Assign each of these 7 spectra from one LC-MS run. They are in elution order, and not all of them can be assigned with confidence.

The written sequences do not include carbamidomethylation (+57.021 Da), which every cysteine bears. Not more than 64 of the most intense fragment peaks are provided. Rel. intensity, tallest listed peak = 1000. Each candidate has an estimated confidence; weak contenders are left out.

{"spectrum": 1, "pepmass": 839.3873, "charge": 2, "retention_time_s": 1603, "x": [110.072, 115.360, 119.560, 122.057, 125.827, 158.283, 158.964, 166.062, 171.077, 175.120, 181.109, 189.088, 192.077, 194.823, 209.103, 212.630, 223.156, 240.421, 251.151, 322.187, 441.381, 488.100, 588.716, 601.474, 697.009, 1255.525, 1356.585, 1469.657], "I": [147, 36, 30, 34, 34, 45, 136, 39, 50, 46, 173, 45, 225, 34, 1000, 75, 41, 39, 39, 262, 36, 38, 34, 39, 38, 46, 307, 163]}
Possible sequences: {"AHITNNTAEEYVCR": "85%"}
Peak assignments: {"H immonium": 110.072, "y1+": 175.120, "a2+": 181.109, "b2+": 209.103, "int. HI-CO": 223.156, "int. HI": 251.151, "b3+": 322.187, "y10+": 1255.525, "y11+": 1356.585, "y12+": 1469.657}

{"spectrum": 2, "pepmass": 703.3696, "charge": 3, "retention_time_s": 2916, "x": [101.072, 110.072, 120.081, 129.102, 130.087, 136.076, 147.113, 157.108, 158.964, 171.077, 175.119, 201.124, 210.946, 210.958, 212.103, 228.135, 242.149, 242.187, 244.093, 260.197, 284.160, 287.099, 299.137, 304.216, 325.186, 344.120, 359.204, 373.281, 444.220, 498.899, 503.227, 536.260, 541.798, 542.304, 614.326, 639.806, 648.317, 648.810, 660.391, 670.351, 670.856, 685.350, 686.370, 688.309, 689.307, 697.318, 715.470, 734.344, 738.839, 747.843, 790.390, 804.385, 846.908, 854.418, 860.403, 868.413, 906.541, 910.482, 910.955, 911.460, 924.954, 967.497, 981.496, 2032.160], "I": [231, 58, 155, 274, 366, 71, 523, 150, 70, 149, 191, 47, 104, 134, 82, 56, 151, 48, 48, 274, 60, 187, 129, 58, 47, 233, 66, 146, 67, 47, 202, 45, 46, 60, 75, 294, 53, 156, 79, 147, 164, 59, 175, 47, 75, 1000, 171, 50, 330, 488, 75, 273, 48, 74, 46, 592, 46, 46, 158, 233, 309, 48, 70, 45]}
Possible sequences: {"RPPGRPGGGGEMEN[+0.9840]TLQLIK": "90%"}
Peak assignments: {"Q immonium": 101.072, "y1-H2O+": 129.102, "y1-NH3+": 130.087, "y1+": 147.113, "int. PGG": 212.103, "int. LQ": 242.149, "y2-H2O+": 242.187, "int. GGE": 244.093, "y2+": 260.197, "y3+": 373.281, "b13++": 639.806, "b14-H2O++": 688.309, "b14++": 697.318, "y6+": 715.470, "b15-H2O++": 738.839, "b15++": 747.843, "b16++": 804.385, "b17++": 868.413, "b18++": 924.954, "y19-H2O++": 967.497, "b19++": 981.496}

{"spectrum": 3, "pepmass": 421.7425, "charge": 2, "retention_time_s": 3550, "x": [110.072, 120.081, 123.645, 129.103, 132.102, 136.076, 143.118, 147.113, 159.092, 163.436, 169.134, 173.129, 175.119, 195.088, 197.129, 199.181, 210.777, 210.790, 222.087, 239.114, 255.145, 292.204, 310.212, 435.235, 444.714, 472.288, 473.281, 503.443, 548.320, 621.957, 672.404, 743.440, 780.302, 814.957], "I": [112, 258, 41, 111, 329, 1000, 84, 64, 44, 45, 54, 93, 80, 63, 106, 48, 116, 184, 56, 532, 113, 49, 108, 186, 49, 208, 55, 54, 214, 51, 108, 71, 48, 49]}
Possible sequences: {"THPVLYL": "95%"}
Peak assignments: {"H immonium": 110.072, "y1+": 132.102, "Y immonium": 136.076, "int. PV-CO": 169.134, "int. PV": 197.129, "b2+": 239.114, "int. PVL": 310.212, "b4+": 435.235, "b5+": 548.320}

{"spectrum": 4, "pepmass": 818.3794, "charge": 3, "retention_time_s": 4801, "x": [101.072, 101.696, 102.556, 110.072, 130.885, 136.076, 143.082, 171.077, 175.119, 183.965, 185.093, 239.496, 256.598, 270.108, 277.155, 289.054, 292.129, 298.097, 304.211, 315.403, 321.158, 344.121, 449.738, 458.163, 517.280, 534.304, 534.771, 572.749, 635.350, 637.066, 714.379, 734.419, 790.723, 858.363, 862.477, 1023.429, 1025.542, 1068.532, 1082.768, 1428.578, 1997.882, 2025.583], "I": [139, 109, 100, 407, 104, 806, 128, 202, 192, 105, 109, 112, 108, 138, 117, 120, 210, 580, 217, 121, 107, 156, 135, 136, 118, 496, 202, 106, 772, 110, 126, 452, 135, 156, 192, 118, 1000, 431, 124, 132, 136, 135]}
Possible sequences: {"HCPNSYVNNNDIYQVTPVYR": "90%"}
Peak assignments: {"Q immonium": 101.072, "H immonium": 110.072, "Y immonium": 136.076, "y1+": 175.119, "int. IY": 277.155, "int. YQ": 292.129, "b2+": 298.097, "y2-NH3+": 321.158, "int. NND": 344.121, "int. NNND": 458.163, "y4-NH3+": 517.280, "y4+": 534.304, "y5+": 635.350, "y6+": 734.419, "b7+": 858.363, "y7+": 862.477, "y8+": 1025.542}

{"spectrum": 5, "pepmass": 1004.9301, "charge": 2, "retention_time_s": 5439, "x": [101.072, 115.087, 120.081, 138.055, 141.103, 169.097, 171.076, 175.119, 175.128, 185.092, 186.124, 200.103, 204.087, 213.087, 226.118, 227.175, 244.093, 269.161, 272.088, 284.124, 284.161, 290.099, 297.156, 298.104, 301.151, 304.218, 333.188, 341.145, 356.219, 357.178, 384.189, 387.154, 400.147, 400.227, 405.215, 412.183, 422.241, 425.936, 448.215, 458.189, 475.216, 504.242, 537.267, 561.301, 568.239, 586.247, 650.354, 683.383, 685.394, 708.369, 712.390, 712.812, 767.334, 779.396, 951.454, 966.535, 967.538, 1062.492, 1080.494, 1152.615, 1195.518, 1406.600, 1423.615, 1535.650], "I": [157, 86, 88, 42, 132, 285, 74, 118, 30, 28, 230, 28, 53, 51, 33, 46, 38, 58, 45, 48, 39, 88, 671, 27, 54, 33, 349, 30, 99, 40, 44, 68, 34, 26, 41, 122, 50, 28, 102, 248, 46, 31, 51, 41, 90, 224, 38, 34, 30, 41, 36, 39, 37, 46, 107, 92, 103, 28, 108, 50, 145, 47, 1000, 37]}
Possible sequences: {"SSDPAQPMDENEFIDASR": "99%"}
Peak assignments: {"Q immonium": 101.072, "F immonium": 120.081, "int. PA-CO": 141.103, "int. PA": 169.097, "y1+": 175.119, "int. DP-CO": 185.092, "int. AQ": 200.103, "int. DP": 213.087, "int. QP": 226.118, "int. EN": 244.093, "b3-H2O+": 272.088, "int. DPA": 284.124, "b3+": 290.099, "int. PAQ": 297.156, "y3+": 333.188, "b4+": 387.154, "int. DPAQ": 412.183, "y4+": 448.215, "b5+": 458.189, "int. NEFI": 504.242, "y5+": 561.301, "b6-H2O+": 568.239, "b6+": 586.247, "y6+": 708.369, "y13-H2O++": 767.334, "y8+": 951.454, "y9-H2O+": 1062.492, "y9+": 1080.494, "y10+": 1195.518, "y12-NH3+": 1406.600, "y12+": 1423.615}

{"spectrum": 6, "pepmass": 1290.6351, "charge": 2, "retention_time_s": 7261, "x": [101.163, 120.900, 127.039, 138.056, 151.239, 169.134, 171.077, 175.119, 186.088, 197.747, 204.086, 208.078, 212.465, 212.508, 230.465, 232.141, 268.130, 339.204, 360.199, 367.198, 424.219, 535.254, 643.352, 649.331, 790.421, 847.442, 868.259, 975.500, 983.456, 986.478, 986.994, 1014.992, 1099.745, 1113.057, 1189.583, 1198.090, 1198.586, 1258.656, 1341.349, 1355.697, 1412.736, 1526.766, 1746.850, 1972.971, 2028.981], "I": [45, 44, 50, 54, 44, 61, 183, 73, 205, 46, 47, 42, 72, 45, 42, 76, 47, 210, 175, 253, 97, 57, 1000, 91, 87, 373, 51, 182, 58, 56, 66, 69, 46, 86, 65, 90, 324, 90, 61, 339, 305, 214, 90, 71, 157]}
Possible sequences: {"GQP[+15.9949]GPVGPQGYNGPP[+15.9949]GLQGFP[+15.9949]GLQGR": "70%"}
Peak assignments: {"int. P[+15.9949]G": 171.077, "y1+": 175.119, "b2+": 186.088, "y2+": 232.141, "int. P[+15.9949]GP": 268.130, "y3+": 360.199, "int. P[+15.9949]GPV": 367.198, "int. P[+15.9949]GPVG": 424.219, "b6-NH3+": 535.254, "y6+": 643.352, "y7+": 790.421, "y8+": 847.442, "y9+": 975.500, "y19++": 986.478, "y20++": 1014.992, "y22++": 1113.057, "y24-NH3++": 1189.583, "y24++": 1198.090, "y12+": 1258.656, "y13+": 1355.697, "y14+": 1412.736, "y15+": 1526.766, "y17+": 1746.850, "y20+": 2028.981}

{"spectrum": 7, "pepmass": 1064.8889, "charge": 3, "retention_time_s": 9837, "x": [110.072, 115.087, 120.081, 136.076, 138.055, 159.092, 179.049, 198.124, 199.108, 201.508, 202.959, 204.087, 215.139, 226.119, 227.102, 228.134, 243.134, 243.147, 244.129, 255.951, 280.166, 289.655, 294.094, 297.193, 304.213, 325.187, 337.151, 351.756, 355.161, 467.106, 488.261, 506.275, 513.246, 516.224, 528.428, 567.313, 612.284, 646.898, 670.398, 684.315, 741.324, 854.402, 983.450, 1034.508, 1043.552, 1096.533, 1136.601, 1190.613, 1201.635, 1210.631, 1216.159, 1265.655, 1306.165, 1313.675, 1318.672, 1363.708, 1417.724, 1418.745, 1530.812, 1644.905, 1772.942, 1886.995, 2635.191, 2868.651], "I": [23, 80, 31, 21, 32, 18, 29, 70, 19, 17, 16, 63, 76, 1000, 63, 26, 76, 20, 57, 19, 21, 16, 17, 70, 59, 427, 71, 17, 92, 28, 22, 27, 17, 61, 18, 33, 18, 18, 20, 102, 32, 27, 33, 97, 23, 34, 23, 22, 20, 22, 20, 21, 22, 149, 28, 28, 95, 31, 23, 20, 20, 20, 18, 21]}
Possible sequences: {"LEPQVPEQWAELELIVQRPGPVPAHSLC": "90%"}
Peak assignments: {"H immonium": 110.072, "W immonium": 159.092, "y1+": 179.049, "a2+": 215.139, "b2+": 243.134, "int. PQV": 325.187, "int. EPQ-H2O": 337.151, "int. EPQ": 355.161, "int. PAHSL": 506.275, "y4+": 516.224, "b5+": 567.313, "y6+": 684.315, "int. PEQWAE": 741.324, "y10+": 1034.508, "y19++": 1043.552, "y20++": 1136.601, "y11+": 1190.613, "y23++": 1313.675, "y12+": 1318.672, "y13+": 1417.724, "y25-NH3++": 1418.745, "y14+": 1530.812, "y16+": 1772.942}

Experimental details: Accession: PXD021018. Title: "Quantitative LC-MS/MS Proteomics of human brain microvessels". The analysed material came from Homo sapiens. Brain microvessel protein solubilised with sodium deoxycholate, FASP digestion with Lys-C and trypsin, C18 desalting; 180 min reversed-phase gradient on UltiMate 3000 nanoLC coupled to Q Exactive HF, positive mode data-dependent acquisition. The digesting enzyme was trypsin. Measured on Q Exactive HF (HCD).